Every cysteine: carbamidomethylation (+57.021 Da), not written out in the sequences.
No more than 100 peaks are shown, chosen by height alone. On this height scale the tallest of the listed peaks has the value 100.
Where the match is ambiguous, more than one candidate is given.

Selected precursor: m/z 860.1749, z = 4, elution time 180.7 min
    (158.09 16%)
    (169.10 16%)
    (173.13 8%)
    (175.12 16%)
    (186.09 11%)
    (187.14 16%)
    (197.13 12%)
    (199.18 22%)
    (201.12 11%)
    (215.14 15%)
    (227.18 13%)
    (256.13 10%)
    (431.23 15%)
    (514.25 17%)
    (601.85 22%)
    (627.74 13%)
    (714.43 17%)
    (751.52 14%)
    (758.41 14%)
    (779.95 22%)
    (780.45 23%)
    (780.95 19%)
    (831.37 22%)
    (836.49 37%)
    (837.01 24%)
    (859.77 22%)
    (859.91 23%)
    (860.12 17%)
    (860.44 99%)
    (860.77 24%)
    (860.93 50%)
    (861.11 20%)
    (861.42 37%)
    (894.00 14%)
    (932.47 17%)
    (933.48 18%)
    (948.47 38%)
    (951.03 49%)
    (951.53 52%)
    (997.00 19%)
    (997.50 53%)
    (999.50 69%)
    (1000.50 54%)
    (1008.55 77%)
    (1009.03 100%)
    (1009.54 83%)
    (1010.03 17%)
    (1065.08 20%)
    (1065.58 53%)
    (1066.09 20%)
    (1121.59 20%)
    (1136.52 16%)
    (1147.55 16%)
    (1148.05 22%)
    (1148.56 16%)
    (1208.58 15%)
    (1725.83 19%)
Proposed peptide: NACTVDAVITVVDSPAVAAGTFAAHPEQVDQQR (prob. 0.90)
Mods: only the fixed ones
Cleavages seen: 10 of 32
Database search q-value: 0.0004
Protein: Zinc chaperone CobW (cobW, Q9HZQ2)
Protein positions: 151-183
Taxon: Pseudomonas aeruginosa
Stretches of unproven order: N1-A2, C3-V8, I9-V11, V12-S14, A16-V17, A18-A24, P26-D30
Assignments: a2 158.09, y1 175.12, b2 186.09, int. SPA 256.13, y3 431.23, b8 831.37, y18²⁺ 948.47, y19²⁺ 997.00, y8 999.50, y9 1136.52, y22²⁺ 1147.55, y22²⁺ 13C 1148.05, y22²⁺ 13C2 1148.56, y16 1725.83

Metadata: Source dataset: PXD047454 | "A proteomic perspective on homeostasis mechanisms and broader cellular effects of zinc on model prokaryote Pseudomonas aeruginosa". Organism of origin: Pseudomonas aeruginosa PAO1. Sample details: material: cells; medium: M9 minimal medium; time: 16 h (mid-log phase). The peptides result from digestion with trypsin. MS instrument: Q Exactive.